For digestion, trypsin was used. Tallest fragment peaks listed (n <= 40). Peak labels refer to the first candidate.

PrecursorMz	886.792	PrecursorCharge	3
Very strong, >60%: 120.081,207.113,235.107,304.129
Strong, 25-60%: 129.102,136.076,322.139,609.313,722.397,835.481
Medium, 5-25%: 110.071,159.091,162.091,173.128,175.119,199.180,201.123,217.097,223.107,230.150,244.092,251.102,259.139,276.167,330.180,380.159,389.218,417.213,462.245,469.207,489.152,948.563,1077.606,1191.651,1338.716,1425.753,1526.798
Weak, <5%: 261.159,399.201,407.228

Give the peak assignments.
- y1 +R, 175.119
- y2 +T, 276.167
- y3 +W, 462.245
- y4 +F, 609.313
- y5 +L, 722.397
- y6 +L, 835.481
- y7 +I, 948.563
- y8 +E, 1077.606
- y9 +N, 1191.651
- y10 +F, 1338.716
- y11 +S, 1425.753
- y12 +T, 1526.798
- b2 +SF, 235.107
- b3 +S, 322.139
- y2-NH3, 259.139
- b2-H2O, 217.097
- b3-H2O, 304.129
- b4-H2O, 417.213
- a2, 207.113
- internal-SI-CO, 173.128
- internal-SI, 201.123
- internal-SY-CO, 223.107
- internal-TK, 230.150
- internal-NE, 244.092
- internal-SY, 251.102
- internal-IF, 261.159
- internal-FSYA, 469.207
- imm. F, 120.081
- imm. Y, 136.076
- imm. W, 159.091

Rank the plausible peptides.
1. SFSIFSYATKTSFNEILLFWTR | very strong, 99%

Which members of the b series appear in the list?
b2 and b3.

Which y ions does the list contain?
y1, y2, y3, y4, y5, y6, y7, y8, y9, y10, y11 and y12.